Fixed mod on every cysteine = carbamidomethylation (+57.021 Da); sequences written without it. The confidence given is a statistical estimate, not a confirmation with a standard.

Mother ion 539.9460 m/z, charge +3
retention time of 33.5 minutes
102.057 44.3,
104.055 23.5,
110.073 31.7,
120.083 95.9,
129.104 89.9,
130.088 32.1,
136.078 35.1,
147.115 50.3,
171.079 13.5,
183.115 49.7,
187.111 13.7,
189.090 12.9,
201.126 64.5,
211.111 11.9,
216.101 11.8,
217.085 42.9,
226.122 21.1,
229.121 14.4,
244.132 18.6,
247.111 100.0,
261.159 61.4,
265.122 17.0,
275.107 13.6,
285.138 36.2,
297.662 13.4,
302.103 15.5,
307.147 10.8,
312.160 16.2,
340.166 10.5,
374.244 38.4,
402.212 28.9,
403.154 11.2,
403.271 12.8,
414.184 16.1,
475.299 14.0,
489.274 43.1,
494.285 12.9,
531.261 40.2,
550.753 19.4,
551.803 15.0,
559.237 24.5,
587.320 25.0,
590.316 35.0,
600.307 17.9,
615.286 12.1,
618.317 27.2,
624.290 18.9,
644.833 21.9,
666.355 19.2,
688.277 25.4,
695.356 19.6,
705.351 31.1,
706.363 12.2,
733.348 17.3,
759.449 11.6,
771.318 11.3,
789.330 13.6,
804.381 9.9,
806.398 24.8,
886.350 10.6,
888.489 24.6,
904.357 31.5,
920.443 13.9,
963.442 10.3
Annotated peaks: a1+ = 102.057, y1-H2O+ = 129.104, y1-NH3+ = 130.088, y1+ = 147.115, a2+ = 201.126, b2-H2O+ = 211.111, b2+ = 229.121, DAD internal = 302.103, b3-H2O+ = 312.160, TDAD internal = 403.154, y3+ = 403.271, y8++ = 494.285, y9++ = 551.803, y10++ = 587.320, y11++ = 644.833, y12++ = 695.356, y6+ = 759.449, y7+ = 888.489
Peptide: EVTDADVEENIKQK
Certainty: 99%
Molecular formula: C67H112N18O28
Precursor mass error: +16.6 ppm
Explained intensity: 29%
Bonds covered: 9 of 13
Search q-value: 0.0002
Species: Carnobacterium divergens
Observed mass: 1616.816 Da
Order taken from the database: E1-V2, E9-I11, K12-Q13

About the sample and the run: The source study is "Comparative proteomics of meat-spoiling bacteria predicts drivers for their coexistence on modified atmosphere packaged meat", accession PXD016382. Proteins were proteolysed with trypsin. Spectra were acquired by HCD fragmentation; the instrument was Q Exactive HF-X.